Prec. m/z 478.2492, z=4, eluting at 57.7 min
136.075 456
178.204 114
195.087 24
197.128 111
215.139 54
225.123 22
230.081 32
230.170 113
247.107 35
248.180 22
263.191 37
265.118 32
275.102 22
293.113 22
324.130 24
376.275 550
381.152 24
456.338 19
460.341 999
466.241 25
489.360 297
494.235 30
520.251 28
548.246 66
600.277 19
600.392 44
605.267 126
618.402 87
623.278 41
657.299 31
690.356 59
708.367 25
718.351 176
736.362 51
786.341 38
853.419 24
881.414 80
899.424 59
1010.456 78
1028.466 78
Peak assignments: y1 +K(+229.16) = 376.275, y2 +L = 489.360, y3 +E = 618.402, b6 = 623.278, b7 +L = 736.362, b8 +Y = 899.424, b9 +E = 1028.466, y3-H2O = 600.392, b2-H2O = 225.123, b5-H2O = 548.246, b6-H2O = 605.267, b7-H2O = 718.351, b8-H2O = 881.414, b9-H2O = 1010.456, a2 = 215.139, a7 = 708.367, internal HG = 195.087, internal YT-H2O = 247.107, internal YT = 265.118, internal YE-H2O = 275.102, internal YE = 293.113, internal GEH = 324.130, internal GEHG = 381.152, Y immonium = 136.075, intact tag = 230.170
Candidate: ELGEHGLYEYTELK(+229.16) (confidence 0.99)
Chemical formula: C84[13C]4H133N18[15N]O28; Precursor mass error: +0.3 ppm; Share of listed intensity explained: 62%; Bond coverage: 7 of 13; Stretches of unproven order: E1-G6, Y10-T11

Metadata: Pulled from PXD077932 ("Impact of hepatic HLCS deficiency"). Sample species: Mus musculus. Recorded for this sample: run type: fraction series; material: liver; genotype: Hlcs floxed; time: 24 h fasted; tmt mix: eGFP-injected control and iCre-injected Hlcs liver knockout; fraction: 24. Proteins were proteolysed with trypsin. Instrument: Orbitrap Fusion Lumos (fragmentation by HCD).